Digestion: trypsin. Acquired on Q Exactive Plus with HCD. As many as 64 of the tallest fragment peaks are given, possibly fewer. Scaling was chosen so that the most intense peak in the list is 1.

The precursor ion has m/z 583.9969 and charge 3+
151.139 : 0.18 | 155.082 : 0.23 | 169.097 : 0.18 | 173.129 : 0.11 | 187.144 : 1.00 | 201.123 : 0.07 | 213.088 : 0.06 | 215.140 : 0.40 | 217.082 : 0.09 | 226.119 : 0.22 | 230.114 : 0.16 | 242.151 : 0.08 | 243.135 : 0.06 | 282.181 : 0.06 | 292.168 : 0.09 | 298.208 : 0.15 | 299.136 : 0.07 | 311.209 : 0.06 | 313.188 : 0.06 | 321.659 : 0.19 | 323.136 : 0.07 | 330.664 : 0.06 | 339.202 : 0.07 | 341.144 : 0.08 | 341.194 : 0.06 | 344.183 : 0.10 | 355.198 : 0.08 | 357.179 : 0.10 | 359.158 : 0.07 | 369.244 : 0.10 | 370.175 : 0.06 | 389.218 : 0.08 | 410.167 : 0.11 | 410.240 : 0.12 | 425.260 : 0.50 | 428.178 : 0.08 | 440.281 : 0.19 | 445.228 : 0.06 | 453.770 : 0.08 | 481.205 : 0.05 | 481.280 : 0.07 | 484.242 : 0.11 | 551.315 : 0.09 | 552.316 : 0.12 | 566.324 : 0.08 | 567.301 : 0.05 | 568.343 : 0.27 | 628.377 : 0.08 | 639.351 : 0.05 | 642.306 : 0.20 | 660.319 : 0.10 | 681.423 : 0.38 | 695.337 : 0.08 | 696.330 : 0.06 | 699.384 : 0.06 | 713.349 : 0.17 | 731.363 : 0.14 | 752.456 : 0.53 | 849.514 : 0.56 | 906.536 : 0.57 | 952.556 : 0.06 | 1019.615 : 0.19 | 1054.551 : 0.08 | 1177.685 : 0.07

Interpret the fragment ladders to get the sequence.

Charge 3+ and m/z 583.9969 put the neutral mass of the precursor at 1748.969 Da.

With water plus a proton (19.018) as the starting point, the y ladder from the C-terminus reads:
y1 151.139: +132.121 = K(+4.03)
y2 298.208: +147.069 = F
y3 369.244: +71.036 = A
y4 440.281: +71.037 = A
y5 568.343: +128.062 = Q
y6 681.423: +113.080 = L/I
y7 752.456: +71.033 = A
y8 849.514: +97.058 = P
y9 906.536: +57.022 = G
y10 1019.615: +113.079 = L/I
y12 1177.685: +158.070 = possibly A + S, or G + T (order not shown)
What is left from the last y ion to MH+: 572.29 = an unresolved gap

b ladder, starting at 1.007 for a proton, read from the N-terminus:
b2 215.140: +214.133 = possibly L/I + T (order not shown)
b3 344.183: +129.043 = E
b4 445.228: +101.045 = T
b6 660.319: +215.091 = possibly N + T, or Q + S (order not shown)
b7 731.363: +71.044 = A

From b 445.228, y 1177.685 and the neutral mass: 128.07 = Q
From b 660.319, y 1177.685 and the neutral mass: 87.02 = S

Result: [214.133]ETQSALGPALQAAFK(+4.03), incomplete where a mass is shown. Read L as L or I.

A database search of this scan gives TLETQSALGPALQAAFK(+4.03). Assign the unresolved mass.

Gap 214.133 -> TL (214.132)
Peptide mass: 1748.961 Da (calculated).

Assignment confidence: 0.99
Peaks accounted for:
| m/z | ion |
|---|---|
| 187.144 | a2 |
| 906.536 | y9 |
| 849.514 | y8 |
| 752.456 | y7 |
| 425.260 | y8++ |
| 215.140 | b2 |
| 681.423 | y6 |
| 568.343 | y5 |
| 155.082 | int GP |
| 226.119 | int GPA |
| 642.306 | b6-H2O |
| 440.281 | y4 |
| 1019.615 | y10 |
| 169.097 | int PA |
| 151.139 | y1 |
| 713.349 | b7-H2O |
| 230.114 | int TQ |
| 298.208 | y2 |
| 731.363 | b7 |
| 552.316 | int PALQAA |
| 410.240 | int PALQ |
| 369.244 | y3 |
| 660.319 | b6 |
| 344.183 | b3 |
| 551.315 | y5-NH3 |
| 341.144 | int ETQ-H2O |
| 242.151 | int LQ |
| 453.770 | y9++ |
| 1177.685 | y12 |
| 339.202 | int ALGP |
| 481.280 | int PALQA |
| 359.158 | int ETQ |
| 313.188 | int ALQ |
| 445.228 | b4 |
| 282.181 | int PAL |
| 243.135 | int LE |